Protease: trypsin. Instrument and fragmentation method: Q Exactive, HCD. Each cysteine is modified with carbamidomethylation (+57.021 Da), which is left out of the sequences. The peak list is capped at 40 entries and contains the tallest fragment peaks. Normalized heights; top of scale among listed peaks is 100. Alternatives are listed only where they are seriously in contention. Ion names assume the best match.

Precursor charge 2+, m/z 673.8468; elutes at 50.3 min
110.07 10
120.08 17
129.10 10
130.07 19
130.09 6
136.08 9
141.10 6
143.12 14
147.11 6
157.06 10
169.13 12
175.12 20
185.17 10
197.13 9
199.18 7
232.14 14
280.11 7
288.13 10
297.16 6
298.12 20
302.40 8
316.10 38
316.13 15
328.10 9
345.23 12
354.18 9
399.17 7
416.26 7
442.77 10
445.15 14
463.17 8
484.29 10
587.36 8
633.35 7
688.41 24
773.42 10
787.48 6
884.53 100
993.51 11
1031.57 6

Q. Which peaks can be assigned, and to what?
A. y7 884.53; y5 688.41; y1 175.12; b2-H2O 298.12; b2 316.13; y2 232.14; b3-H2O 445.15; internal-PV-CO 169.13; y3 345.23; y7++ 442.77; a2 288.13; internal-PV 197.13; y4 587.36; b3 463.17; b3-CH4SO 399.17; y6 787.48; y8 1031.57

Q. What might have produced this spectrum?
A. EWM(+15.99)PVTK(+114.04)LGR
Est. probability: 99%
Other candidates: -

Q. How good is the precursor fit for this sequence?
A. m/z calculated: 673.8479. Resulting error: -1.6 ppm.

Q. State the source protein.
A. Small ribosomal subunit protein uS5 (RPS2, P15880), residues 59 to 68.